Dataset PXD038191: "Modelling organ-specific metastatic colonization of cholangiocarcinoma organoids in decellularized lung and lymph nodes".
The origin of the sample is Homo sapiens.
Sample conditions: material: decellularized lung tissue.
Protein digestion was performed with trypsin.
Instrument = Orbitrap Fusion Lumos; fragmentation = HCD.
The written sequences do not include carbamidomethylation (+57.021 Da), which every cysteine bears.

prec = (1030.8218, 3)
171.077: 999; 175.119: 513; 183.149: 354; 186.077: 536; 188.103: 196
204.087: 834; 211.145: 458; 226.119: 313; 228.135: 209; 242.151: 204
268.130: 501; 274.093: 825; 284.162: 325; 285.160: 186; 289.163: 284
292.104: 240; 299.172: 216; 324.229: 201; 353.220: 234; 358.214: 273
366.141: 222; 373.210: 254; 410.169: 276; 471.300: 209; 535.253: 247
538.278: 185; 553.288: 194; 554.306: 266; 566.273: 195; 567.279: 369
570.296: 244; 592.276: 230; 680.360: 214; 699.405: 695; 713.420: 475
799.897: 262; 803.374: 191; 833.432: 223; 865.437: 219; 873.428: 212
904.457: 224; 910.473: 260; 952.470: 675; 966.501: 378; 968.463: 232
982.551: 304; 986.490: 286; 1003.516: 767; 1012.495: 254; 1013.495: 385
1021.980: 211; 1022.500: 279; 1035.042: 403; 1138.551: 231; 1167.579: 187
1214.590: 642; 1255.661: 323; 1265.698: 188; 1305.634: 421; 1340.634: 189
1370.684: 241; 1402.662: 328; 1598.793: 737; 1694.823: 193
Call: no reliable match
Observed mass: 3089.444 Da